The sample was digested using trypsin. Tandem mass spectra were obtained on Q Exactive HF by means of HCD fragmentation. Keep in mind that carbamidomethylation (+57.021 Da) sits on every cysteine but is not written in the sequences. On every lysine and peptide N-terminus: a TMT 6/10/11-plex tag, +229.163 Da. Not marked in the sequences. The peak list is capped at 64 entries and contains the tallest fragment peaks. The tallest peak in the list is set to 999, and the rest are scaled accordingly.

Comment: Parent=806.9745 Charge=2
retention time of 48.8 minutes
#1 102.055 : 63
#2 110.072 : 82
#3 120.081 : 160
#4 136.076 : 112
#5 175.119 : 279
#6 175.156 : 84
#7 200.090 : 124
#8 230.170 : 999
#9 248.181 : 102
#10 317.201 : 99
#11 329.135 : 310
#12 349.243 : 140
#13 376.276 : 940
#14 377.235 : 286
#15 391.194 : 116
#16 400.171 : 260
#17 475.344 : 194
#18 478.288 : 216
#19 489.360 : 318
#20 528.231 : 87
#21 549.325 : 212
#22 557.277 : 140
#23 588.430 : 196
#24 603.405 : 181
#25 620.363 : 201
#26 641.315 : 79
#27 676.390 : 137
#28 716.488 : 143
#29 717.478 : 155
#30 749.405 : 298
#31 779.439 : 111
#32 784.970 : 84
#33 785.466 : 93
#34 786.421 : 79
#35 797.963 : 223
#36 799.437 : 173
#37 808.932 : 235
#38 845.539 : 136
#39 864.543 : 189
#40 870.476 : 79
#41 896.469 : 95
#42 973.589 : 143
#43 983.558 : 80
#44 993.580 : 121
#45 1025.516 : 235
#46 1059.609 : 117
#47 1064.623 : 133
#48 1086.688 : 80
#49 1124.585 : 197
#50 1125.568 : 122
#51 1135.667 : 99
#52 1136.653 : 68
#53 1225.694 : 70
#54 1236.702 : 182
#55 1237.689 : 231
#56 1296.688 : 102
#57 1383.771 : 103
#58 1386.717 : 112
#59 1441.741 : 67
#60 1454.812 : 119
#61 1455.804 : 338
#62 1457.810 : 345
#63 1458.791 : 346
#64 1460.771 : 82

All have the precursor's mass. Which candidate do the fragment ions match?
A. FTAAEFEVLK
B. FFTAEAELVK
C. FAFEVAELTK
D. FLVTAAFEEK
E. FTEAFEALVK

FTAAEFEVLK, listed as A. Matches among the b and y ions: 17 for A, 9 for B, 4 for C, 4 for D and 9 for E.

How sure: 0.99
Fragment matches:
* 376.276 = y1
* 489.360 = y2
* 588.430 = y3
* 717.478 = y4
* 864.543 = y5
* 993.580 = y6
* 1064.623 = y7
* 1135.667 = y8
* 1236.702 = y9
* 377.235 = b1
* 478.288 = b2
* 549.325 = b3
* 620.363 = b4
* 749.405 = b5
* 896.469 = b6
* 1025.516 = b7
* 1124.585 = b8
* 349.243 = a1
* 797.963 = precursor-H2O²⁺
* 102.055 = imm(E)
* 120.081 = imm(F)
* 230.170 = whole tag